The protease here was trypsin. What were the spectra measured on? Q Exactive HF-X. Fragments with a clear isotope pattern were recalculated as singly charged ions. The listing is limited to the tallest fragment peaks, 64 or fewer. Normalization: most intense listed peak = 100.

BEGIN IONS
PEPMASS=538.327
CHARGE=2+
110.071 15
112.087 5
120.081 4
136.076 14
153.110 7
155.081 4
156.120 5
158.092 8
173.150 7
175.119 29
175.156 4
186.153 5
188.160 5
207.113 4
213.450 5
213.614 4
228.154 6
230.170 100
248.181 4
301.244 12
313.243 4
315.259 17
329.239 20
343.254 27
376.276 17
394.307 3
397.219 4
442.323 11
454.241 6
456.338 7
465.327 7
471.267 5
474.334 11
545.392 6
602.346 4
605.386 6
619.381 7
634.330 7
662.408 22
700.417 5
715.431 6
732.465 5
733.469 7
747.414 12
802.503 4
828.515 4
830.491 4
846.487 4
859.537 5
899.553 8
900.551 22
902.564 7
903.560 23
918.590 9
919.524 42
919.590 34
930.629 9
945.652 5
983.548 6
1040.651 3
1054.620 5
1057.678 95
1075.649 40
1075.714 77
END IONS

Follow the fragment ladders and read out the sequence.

The precursor sits at m/z 538.327 with charge 2+, so the neutral mass is 1074.639 Da.

The y series goes from the C-terminus, and its starting value is water plus a proton (19.018):
y1 175.119: +156.101 = R
y? 471.267: +296.148 = residues left unassigned
y? 634.330: +163.063 = Y
y? 747.414: +113.084 = L/I
From the final y ion to the full peptide (MH+): 328.23 = V with the terminal +229.16

The b series is read from the N-terminus and starts from a proton (1.007):
b1 329.239: +328.232 = V with the terminal +229.16
b2 442.323: +113.084 = L/I
b3 605.386: +163.063 = Y
b4 662.408: +57.022 = G
b6 830.491: +168.083 = tentatively A + P, order unknown
Going from the last b ion to the whole peptide (MH+ minus water): 227.15 = tentatively A + R, or L/I + N, or Q + V, order unknown

The complement of y 175.119 lies 71.04 from b 830.491: A

These steps get as far as (tmt)-VLYG<gap 168.083>AR, leaving the gaps open. Leu and Ile weigh the same, so both are written L.

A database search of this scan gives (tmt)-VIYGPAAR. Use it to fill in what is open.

168.083 Da is PA, whose residues add up to 168.090.
Its calculated mass is 1074.639 Da, and the precursor gives 1074.639.

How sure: confident
Fragment ions: imm(R-NH3) at 112.087; imm(Y) at 136.076; y1-NH3 at 158.092; y1 at 175.119; intact tag at 230.170; a1 at 301.244; b1 at 329.239; y4-NH3 at 397.219; b2 at 442.323; y5-NH3 at 454.241; y5 at 471.267; b3 at 605.386; y6 at 634.330; b4 at 662.408; y7 at 747.414; a6 at 802.503; b6 at 830.491; precursor at 1075.649